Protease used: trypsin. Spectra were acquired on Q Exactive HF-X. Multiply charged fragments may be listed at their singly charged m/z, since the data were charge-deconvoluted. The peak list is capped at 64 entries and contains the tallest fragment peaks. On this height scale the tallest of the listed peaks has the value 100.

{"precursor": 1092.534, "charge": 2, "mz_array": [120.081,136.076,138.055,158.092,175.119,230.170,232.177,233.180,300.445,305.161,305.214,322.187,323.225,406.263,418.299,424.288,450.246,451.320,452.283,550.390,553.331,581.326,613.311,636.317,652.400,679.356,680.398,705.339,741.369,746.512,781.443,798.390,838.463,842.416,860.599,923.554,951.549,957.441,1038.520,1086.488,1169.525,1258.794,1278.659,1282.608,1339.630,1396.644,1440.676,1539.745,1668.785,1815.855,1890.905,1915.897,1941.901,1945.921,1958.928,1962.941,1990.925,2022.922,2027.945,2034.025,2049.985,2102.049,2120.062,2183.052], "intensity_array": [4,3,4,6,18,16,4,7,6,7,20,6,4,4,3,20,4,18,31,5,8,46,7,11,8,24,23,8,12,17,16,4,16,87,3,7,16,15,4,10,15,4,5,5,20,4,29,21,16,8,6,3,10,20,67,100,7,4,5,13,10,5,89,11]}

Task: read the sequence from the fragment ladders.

The uncharged mass of the precursor at m/z 1092.534 (2+) is 2183.053 Da.

From a start of water plus a proton (19.018), the y ions read from the C-terminal end:
y1 175.119: +156.101 = R
y2 322.187: +147.068 = F
y3 450.246: +128.059 = Q
y4 613.311: +163.065 = Y
y5 741.369: +128.058 = Q
y6 842.416: +101.047 = T
y7 957.441: +115.025 = D
y8 1086.488: +129.047 = E
Interval from the last y ion to the full peptide (MH+): 1097.57 = an unread stretch

b series, reading in from the N-terminus, initial value a proton (1.007):
b1 452.283: +451.276 = F with the terminal +304.21
b2 581.326: +129.043 = E
b3 680.398: +99.072 = V
b4 781.443: +101.045 = T
b5 838.463: +57.020 = G
b6 951.549: +113.086 = L/I

Across the two ladders, b 951.549 to the complement of y 1086.488: 147.03 = M(+15.99)

Match = (tmtpro)-FEVTGLM(ox)EDTQYQFR, mass (calc.) = 2183.053 Da. These steps cannot tell L from I.

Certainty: 0.99
Peaks accounted for: 120.081 (imm(F)), 136.076 (imm(Y)), 158.092 (y1-17), 175.119 (y1), 305.161 (y2-17), 305.214 (whole tag), 322.187 (y2), 424.288 (a1), 450.246 (y3), 452.283 (b1), 553.331 (a2), 581.326 (b2), 613.311 (y4), 652.400 (a3), 680.398 (b3), 741.369 (y5), 781.443 (b4), 838.463 (b5), 842.416 (y6), 923.554 (a6), 951.549 (b6), 957.441 (y7), 1086.488 (y8), 1169.525 (y9-64), 1278.659 (b9-64), 1282.608 (y10-64), 1339.630 (y11-64), 1440.676 (y12-64), 1539.745 (y13-64), 1668.785 (y14-64)